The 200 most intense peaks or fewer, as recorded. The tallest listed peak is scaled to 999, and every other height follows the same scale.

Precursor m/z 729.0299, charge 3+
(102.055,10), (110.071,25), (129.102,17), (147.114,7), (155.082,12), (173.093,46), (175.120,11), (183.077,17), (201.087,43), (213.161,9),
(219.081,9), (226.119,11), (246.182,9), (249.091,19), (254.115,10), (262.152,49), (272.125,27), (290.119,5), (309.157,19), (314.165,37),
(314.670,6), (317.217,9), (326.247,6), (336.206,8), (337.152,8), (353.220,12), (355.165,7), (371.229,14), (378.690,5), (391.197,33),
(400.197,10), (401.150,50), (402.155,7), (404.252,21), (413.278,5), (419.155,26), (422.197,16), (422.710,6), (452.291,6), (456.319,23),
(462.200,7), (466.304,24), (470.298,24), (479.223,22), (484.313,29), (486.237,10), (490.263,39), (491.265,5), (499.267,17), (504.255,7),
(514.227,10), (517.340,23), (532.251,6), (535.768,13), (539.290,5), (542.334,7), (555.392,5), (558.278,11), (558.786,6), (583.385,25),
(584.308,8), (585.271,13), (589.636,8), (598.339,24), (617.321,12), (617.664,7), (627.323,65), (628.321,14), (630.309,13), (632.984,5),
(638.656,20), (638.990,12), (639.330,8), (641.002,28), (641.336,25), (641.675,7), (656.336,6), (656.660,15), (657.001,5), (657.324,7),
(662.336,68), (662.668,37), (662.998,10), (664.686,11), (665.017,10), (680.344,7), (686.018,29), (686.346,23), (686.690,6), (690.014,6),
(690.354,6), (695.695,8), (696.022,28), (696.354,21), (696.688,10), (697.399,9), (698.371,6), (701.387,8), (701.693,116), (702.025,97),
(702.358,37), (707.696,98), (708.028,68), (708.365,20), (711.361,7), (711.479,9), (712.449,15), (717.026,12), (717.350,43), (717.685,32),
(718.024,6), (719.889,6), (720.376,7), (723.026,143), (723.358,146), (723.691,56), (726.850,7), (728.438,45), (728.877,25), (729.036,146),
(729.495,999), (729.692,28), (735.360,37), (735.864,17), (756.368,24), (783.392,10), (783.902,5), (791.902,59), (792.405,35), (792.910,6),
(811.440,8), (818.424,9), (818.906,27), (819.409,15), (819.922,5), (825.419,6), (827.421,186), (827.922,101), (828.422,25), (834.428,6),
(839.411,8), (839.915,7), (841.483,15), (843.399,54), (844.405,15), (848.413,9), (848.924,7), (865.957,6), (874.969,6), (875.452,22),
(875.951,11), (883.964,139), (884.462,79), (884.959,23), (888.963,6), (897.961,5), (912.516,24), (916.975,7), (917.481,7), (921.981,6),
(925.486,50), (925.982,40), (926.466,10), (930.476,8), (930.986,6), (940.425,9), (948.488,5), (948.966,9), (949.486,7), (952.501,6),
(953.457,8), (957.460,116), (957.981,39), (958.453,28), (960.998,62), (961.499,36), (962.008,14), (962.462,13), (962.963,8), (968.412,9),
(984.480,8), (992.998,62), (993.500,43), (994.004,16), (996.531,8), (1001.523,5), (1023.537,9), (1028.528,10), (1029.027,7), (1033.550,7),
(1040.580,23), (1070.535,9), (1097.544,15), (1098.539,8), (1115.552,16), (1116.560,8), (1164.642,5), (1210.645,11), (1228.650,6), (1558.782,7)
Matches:
1. EAAM(+15.99)IALRENINSEHVESR 99%
Modifications: oxidation on M4
Elemental formula: C89H149N29O33S
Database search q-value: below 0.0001
Source protein: CDC48 cell division cycle protein family member (MMP0176, Q6M0U2)
Observed mass: 2184.068 Da
Residues the ladder does not order: R8-N10
Fragment matches: 102.055 -> a1; 110.071 -> Imm-H; 173.093 -> a2; 175.120 -> y1; 183.077 -> b2-H2O; 201.087 -> b2; 219.081 -> int AM(+15.99); 254.115 -> b3-H2O; 262.152 -> y2; 272.125 -> b3; 290.119 -> int AAM(+15.99); 314.165 -> y5++; 314.670 -> y5++ 13C; 355.165 -> b4-CH4SO; 378.690 -> y6++; 391.197 -> y3; 400.197 -> int REN; 401.150 -> b4-H2O; 402.155 -> b4-H2O 13C; 479.223 -> y8++; 490.263 -> y4; 491.265 -> y4 13C; 535.768 -> y9++; 558.278 -> b10++; 585.271 -> b6-H2O; 627.323 -> y5; 628.321 -> y5 13C; 638.656 -> y16+++; 638.990 -> y16+++ 13C; 639.330 -> y16+++ 13C2; 662.336 -> y17+++; 662.668 -> y17+++ 13C; 662.998 -> y17+++ 13C2; 686.018 -> y18+++; 686.346 -> y18+++ 13C; 707.696 -> precursor-CH4SO+++; 708.028 -> precursor-CH4SO+++ 13C; 708.365 -> precursor-CH4SO+++ 13C2; 723.026 -> precursor-H2O+++; 723.358 -> precursor-H2O+++ 13C; 723.691 -> precursor-H2O+++ 13C2; 726.850 -> y12-NH3++; 735.360 -> y12++; 735.864 -> y12++ 13C; 756.368 -> y6; 783.392 -> y13-NH3++; 791.902 -> y13++; 792.405 -> y13++ 13C; 792.910 -> y13++ 13C2; 818.424 -> y14-H2O++; 818.906 -> y14-NH3++; 819.409 -> y14-NH3++ 13C; 827.421 -> y14++; 827.922 -> y14++ 13C; 828.422 -> y14++ 13C2; 839.411 -> b15-H2O++; 839.915 -> b15-H2O++ 13C; 843.399 -> y7; 844.405 -> y7 13C; 848.413 -> b15++; 875.452 -> y15-NH3++; 875.951 -> y15-NH3++ 13C; 883.964 -> y15++; 884.462 -> y15++ 13C; 884.959 -> y15++ 13C2; 948.966 -> y16-NH3++; 953.457 -> b17-H2O++; 960.998 -> y17-CH4SO++; 961.499 -> y17-CH4SO++ 13C; 962.008 -> y17-CH4SO++ 13C2; 962.462 -> b17++; 962.963 -> b17++ 13C; 984.480 -> b9-NH3; 992.998 -> y17++; 993.500 -> y17++ 13C; 994.004 -> y17++ 13C2; 1028.528 -> y18++; 1029.027 -> y18++ 13C; 1070.535 -> y9; 1097.544 -> b10-H2O; 1098.539 -> b10-H2O 13C; 1115.552 -> b10; 1116.560 -> b10 13C; 1164.642 -> b11-CH4SO; 1228.650 -> b11

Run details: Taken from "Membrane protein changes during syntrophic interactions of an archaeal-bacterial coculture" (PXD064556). Species in the dataset: Nitratidesulfovibrio vulgaris str. Hildenborough and Methanococcus maripaludis S2. Conditions of this sample: treatment: monoculture; material: whole cells; medium: CCMA medium, anaerobic, 37 °C; time: stationary phase. The peptides result from digestion with trypsin. How were the spectra acquired? On Orbitrap Exploris 480, using HCD.